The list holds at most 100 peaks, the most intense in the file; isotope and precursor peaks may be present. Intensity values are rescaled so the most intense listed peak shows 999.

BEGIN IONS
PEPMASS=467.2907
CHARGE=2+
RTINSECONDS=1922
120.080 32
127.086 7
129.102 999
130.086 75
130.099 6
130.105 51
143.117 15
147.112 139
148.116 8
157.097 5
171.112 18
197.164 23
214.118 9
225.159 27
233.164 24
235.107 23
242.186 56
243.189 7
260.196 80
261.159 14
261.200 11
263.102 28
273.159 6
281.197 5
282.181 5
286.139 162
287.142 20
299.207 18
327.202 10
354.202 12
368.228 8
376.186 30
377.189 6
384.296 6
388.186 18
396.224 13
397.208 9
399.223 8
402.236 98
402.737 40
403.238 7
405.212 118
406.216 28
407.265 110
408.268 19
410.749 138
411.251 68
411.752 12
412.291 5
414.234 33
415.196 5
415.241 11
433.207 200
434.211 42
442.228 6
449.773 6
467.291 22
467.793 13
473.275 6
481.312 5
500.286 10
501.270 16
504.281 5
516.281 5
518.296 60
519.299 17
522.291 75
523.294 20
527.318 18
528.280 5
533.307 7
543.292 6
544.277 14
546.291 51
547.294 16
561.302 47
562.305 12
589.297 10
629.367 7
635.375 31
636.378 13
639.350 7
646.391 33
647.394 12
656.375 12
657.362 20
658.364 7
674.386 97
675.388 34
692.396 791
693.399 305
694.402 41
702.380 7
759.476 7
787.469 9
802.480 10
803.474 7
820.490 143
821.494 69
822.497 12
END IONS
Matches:
#1 LKGIDFIK (prob. 0.99)
Calculated mass: 932.5695 Da | Explained intensity: 88% | Bond coverage: 7 of 7 | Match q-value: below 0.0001 | From protein: PKD domain containing protein (Fjoh_1873, A5FIR6) | Protein positions: 484-491 | Residues the ladder does not order: none
Assigned peaks:
* 129.10 = y1-H2O
* 692.40 = y6
* 693.40 = y6 isotope
* 433.21 = internal-GIDF
* 286.14 = internal-GID
* 820.49 = y7
* 147.11 = y1
* 410.75 = y7^2
* 407.27 = y3
* 402.24 = y7-NH3^2
* 674.39 = b6
* 260.20 = y2
* 522.29 = y4
* 130.09 = y1-NH3
* 821.49 = y7 isotope
* 411.25 = y7^2 isotope
* 242.19 = b2
* 130.11 = y1-H2O isotope
* 434.21 = internal-GIDF isotope
* 694.40 = y6 2nd isotope
* 402.74 = y7-NH3^2 isotope
* 675.39 = b6 isotope
* 414.23 = internal-KGID
* 646.39 = a6
* 120.08 = F immonium
* 635.38 = y5
* 376.19 = internal-IDF
* 263.10 = internal-DF
* 225.16 = b2-NH3
* 233.16 = internal-FI-CO
* 235.11 = internal-DF-CO
* 467.29 = precursor^2
* 657.36 = b6-NH3
* 523.29 = y4 isotope
* 287.14 = internal-GID isotope
* 408.27 = y3 isotope
* 299.21 = b3
* 527.32 = b5
* 171.11 = internal-GI
* 143.12 = internal-GI-CO
* 261.16 = internal-FI
* 467.79 = precursor^2 isotope
* 636.38 = y5 isotope
* 411.75 = y7^2 2nd isotope
* 656.38 = b6-H2O
* 822.50 = y7 2nd isotope
* 647.39 = a6 isotope
* 415.24 = internal-KGID isotope
* 261.20 = y2 isotope
* 802.48 = y7-H2O
* 787.47 = b7
* 148.12 = y1 isotope
* 403.24 = y7-NH3^2 2nd isotope
* 658.36 = b6-NH3 isotope
* 759.48 = a7
* 243.19 = b2 isotope
* 384.30 = a4
* 377.19 = internal-IDF isotope
* 281.20 = b3-H2O
* 282.18 = b3-NH3
* 412.29 = b4
* 504.28 = y4-H2O

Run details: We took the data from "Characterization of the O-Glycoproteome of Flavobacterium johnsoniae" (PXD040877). Organism of origin: Flavobacterium johnsoniae UW101. Peptides were produced with trypsin as the protease. Mass spectrometer: Orbitrap Fusion Lumos.